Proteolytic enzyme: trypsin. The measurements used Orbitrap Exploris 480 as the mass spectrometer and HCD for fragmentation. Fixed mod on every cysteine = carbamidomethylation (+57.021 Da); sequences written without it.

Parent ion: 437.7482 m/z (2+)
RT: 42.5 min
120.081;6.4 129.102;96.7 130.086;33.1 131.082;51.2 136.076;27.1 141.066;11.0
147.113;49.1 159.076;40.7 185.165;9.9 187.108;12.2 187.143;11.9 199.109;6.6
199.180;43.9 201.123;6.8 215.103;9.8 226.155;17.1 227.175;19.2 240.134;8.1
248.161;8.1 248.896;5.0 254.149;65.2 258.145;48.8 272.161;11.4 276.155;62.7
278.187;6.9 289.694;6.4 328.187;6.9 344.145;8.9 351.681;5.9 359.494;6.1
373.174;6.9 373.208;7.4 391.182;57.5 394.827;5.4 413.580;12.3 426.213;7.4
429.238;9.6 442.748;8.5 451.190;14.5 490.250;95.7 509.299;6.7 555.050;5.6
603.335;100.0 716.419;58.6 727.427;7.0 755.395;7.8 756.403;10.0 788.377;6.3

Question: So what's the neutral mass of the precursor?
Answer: 873.482 Da, obtained as 2 × (m/z − 1.00728).

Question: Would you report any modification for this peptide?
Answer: None.

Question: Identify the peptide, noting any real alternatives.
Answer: GTLLVDEK 99%

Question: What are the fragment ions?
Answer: 129.102 = y1-H2O, 130.086 = y1-NH3, 131.082 = a2, 141.066 = b2-H2O, 147.113 = y1, 159.076 = b2, 187.108 = VD-CO internal, 199.180 = LL-CO internal, 215.103 = VD internal, 227.175 = LL internal, 254.149 = b3-H2O, 258.145 = y2-H2O, 272.161 = b3, 276.155 = y2, 328.187 = LVD internal, 344.145 = VDE internal, 373.174 = y3-H2O, 391.182 = y3, 429.238 = parent-NH3++, 490.250 = y4, 603.335 = y5, 716.419 = y6

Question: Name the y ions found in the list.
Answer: y1, y2, y3, y4, y5 and y6.